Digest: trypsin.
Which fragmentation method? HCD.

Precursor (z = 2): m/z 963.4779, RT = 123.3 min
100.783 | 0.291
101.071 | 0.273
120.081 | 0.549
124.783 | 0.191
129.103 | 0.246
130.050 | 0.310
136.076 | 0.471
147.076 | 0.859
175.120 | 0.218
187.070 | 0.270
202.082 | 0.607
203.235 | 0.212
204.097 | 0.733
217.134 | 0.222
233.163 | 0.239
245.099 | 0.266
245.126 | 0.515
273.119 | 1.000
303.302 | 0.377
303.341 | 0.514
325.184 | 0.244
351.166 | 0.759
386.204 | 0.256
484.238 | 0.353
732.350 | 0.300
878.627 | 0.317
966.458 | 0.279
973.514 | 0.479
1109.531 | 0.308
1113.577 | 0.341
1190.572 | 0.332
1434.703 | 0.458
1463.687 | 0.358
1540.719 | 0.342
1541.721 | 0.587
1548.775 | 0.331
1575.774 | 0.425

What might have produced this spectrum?
NSAIGNLFRPDNYIFGQ, very strong, 99%

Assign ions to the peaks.
147.076 [y_1]; 204.097 [y_2]; 351.166 [y_3]; 1109.531 [y_9]; 202.082 [b_2]; 273.119 [b_3]; 386.204 [b_4]; 973.514 [b_9]; 1575.774 [b_14]; 130.050 [y_1-NH3]; 187.070 [y_2-NH3]; 245.126 [a_3]; 101.071 [imm. Q]; 120.081 [imm. F]; 136.076 [imm. Y]

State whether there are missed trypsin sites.
There are none.